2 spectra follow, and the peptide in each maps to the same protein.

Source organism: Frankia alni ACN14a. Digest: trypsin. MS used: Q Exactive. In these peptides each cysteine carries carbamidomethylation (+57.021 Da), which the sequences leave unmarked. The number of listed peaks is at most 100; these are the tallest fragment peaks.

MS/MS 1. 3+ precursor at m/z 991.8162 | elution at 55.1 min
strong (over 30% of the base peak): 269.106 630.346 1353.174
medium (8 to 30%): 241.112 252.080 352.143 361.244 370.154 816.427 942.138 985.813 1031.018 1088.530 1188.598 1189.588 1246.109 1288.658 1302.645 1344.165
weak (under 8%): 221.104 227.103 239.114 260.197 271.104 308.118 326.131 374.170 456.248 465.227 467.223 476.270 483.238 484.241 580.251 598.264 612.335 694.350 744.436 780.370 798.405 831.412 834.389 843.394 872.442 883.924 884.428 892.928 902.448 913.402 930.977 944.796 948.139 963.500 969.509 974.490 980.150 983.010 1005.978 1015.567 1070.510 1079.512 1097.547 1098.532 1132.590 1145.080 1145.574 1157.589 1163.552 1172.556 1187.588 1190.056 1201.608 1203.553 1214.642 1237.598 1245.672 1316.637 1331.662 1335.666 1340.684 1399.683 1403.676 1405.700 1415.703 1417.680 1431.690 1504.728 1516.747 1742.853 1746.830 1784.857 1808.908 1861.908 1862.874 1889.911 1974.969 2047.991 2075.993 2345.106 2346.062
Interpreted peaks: y2 260.197; y3 361.244; y4 476.270; y6 630.346; y7 816.427; y8 963.500; y10 1189.588; y11 1288.658; y12 1403.676; y13 1504.728; y16++ 930.977; y18++ 1031.018; y19++ 1088.530; y20++ 1145.080; y21++ 1188.598; y22++ 1246.109; y23++ 1302.645; y24++ 1353.174; y24+++ 902.448; y25+++ 948.139; b2 269.106; b3 370.154; b4 483.238; b5 598.264; b8 913.402; b15++ 843.394; b16 1784.857; b16++ 892.928; b18++ 1005.978; b19++ 1079.512; b20++ 1172.556; y6-H2O 612.335; y7-H2O 798.405; y22-NH3++ 1237.598; y24-H2O++ 1344.165; b3-H2O 352.143; b4-H2O 465.227; b5-H2O 580.251; b7-H2O 780.370; b15-H2O++ 834.389; b16-H2O++ 883.924; b19-H2O++ 1070.510; b20-H2O++ 1163.552; a2 241.112; prec-H2O+++ 985.813; int(HT-H2O) 221.104; int(PE) 227.103; int(HT) 239.114; int(PEF) 374.170; int(HTLD) 467.223; int(PGDTL) 484.241; b16-H2O++ 13C 884.428; y20++ 13C 1145.574
Assignment: MHTLDSLDAESLRTDVPEFWPGDTLK
Confidence in the match: 0.99

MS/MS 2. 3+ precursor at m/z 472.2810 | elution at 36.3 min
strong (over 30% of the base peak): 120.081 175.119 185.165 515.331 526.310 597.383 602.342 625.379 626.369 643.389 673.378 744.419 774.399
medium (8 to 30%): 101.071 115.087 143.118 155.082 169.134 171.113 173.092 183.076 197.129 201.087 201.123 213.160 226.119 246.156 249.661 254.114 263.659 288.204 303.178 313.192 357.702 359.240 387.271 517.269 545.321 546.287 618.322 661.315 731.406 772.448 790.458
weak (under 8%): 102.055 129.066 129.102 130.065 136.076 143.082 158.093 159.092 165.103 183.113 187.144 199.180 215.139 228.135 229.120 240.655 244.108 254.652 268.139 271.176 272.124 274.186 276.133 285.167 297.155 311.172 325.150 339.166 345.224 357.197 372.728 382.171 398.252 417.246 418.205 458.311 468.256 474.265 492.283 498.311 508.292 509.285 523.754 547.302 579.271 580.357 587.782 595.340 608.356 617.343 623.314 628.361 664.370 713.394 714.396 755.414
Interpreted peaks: y1 175.119; y2 288.204; y3 387.271; y4 458.311; y5 515.331; y6 643.389; y7 790.458; b2 285.167; b3 398.252; b4 526.310; b4++ 263.659; b5 625.379; b5++ 313.192; b6 772.448; y1-NH3 158.093; y2-NH3 271.176; y6-NH3 626.369; b2-NH3 268.139; b4-NH3 509.285; b4-H2O++ 254.652; b5-NH3 608.356; b6-NH3 755.414; a1 101.071; a5 597.383; int(GA) 129.066; int(AV-CO) 143.118; int(AV) 171.113; int(VI-CO) 185.165; int(VI) 213.160; int(QV) 228.135; int(FQ) 276.133; imm(F) 120.081
Assignment: QRIQVFQGAVIR
Confidence in the match: 0.99
Probably mixed in: EAAAGWLAR (2+, m/z 472.75): b2 201.087; y2 246.156; b3 272.124; y3 359.240; y4 545.321; y5 602.342; y6 673.378; y7 744.419

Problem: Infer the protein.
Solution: Large ribosomal subunit protein bL19 (rplS, Q0RDP5).

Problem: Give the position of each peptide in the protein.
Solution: MHTLDSLDAESLRTDVPEFWPGDTLK (1-26), QRIQVFQGAVIR (37-48).

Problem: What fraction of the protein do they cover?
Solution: Coverage by residue: 38 of 118 (32%).